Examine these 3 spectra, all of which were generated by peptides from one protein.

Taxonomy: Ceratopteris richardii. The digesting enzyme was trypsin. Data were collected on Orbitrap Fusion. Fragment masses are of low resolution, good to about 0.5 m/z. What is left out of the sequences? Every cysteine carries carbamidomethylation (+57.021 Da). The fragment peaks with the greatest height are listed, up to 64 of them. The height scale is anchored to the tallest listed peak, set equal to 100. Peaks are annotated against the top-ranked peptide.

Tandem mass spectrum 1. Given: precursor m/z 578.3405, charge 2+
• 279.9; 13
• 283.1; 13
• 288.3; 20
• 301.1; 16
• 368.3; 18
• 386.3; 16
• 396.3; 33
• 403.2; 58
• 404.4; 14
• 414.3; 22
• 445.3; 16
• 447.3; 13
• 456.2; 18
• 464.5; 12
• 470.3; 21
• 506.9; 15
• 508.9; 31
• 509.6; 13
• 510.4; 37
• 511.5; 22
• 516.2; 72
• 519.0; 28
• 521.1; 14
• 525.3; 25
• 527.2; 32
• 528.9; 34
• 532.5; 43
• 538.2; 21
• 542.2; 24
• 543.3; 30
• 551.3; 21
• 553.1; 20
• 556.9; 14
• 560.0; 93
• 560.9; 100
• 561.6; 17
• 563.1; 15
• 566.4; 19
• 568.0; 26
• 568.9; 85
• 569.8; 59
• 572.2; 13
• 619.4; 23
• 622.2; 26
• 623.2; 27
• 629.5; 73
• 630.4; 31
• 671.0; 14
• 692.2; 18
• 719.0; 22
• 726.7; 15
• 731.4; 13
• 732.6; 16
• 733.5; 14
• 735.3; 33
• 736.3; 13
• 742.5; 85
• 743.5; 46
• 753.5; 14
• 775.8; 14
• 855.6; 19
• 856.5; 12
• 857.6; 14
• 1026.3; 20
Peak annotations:
288.3 y2+
403.2 y3+
516.2 y4+
629.5 y5+
742.5 y6+
855.6 y7+
301.1 b3+
414.3 b4+
527.2 b5+
753.5 b7+
283.1 b3-H2O+
396.3 b4-H2O+
386.3 a4+ or y3-NH3+
404.4 y3+ M+1
630.4 y5+ M+1
743.5 y6+ M+1
856.5 y7+ M+1
Peptide call: EGNILLIDIR, almost certain

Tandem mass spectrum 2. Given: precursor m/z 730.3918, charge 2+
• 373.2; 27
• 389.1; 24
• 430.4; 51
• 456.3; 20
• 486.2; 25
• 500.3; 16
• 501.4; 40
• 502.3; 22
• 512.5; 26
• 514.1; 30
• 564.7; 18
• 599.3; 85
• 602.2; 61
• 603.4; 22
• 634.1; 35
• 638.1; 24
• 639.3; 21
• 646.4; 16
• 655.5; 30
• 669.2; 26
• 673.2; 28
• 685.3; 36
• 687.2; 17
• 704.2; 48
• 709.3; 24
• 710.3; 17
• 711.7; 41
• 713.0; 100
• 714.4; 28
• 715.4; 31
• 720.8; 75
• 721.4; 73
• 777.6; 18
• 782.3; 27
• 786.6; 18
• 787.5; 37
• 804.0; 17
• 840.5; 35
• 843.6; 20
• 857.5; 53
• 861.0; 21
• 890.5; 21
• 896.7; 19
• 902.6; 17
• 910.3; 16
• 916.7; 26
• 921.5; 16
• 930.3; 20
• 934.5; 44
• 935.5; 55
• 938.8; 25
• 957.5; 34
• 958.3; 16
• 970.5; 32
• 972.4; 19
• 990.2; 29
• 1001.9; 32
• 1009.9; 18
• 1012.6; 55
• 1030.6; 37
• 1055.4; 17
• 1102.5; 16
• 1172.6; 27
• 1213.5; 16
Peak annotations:
430.4 y4+
501.4 y5+
602.2 y6+
715.4 y7+
786.6 y8+
857.5 y9+
1030.6 b11+
456.3 b5-H2O+
1172.6 y12+ or b13+
721.4 precursor-H2O++
Peptide call: STVDAEAAITAAAIR, almost certain

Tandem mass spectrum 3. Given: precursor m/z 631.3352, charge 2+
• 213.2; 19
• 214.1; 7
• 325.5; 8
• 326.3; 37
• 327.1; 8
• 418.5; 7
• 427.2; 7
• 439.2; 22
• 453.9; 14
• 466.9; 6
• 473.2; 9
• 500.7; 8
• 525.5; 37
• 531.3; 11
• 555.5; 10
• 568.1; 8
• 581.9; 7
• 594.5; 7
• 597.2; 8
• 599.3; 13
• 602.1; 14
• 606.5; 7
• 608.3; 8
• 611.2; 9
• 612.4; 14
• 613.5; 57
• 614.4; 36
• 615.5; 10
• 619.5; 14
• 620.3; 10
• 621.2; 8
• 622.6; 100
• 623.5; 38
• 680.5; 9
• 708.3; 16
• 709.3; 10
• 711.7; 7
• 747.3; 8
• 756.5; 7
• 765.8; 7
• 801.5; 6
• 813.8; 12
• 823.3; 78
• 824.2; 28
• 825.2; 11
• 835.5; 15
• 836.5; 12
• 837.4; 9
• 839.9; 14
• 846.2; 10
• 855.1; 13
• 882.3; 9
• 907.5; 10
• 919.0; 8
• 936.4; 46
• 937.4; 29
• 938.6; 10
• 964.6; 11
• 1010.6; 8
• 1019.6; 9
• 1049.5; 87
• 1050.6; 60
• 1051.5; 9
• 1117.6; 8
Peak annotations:
708.3 y7+
823.3 y8+
936.4 y9+
1049.5 y10+
525.5 y10++
581.9 y11++
213.2 b2+
326.3 b3+
756.5 b7+
1010.6 b10-H2O+
622.6 precursor-H2O++
824.2 y8+ M+1
937.4 y9+ M+1
1050.6 y10+ M+1
Peptide call: VILLDSDGSQSK, almost certain

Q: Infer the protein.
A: Rhodanese domain-containing protein (KP509_37G006300, A0A8T2Q5T1).

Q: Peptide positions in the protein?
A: EGNILLIDIR (457-466), STVDAEAAITAAAIR (505-519), VILLDSDGSQSK (530-541).

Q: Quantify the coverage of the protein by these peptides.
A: In residues: 37 of 736, or 5%.